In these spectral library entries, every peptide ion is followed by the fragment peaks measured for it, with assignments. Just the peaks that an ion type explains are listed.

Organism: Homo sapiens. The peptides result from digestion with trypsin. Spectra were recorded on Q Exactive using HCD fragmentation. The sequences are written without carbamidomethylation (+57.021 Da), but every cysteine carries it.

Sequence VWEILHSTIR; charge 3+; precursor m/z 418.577
110.073 60 <immonium H>
159.094 57 <immonium W>
175.121 43 <y(1)>
215.141 45 <internal TI>
243.138 22 <internal EI>
251.153 14 <internal LH>
258.163 40 <a(2)>
286.159 18 <b(2)>
307.178 56 <y(5) 2+>
316.133 56 <internal WE>
363.719 28 <y(6) 2+>
420.262 19 <y(7) 2+>
475.780 46 <y(8)-H2O 2+>
476.285 99 <y(4)>
484.784 38 <y(8) 2+>
569.313 51 <y(9)-NH3 2+>
577.831 29 <y(9) 2+>
613.349 100 <y(5)>
726.433 70 <y(6)>
839.526 37 <y(7)>
Assignment confidence: 99%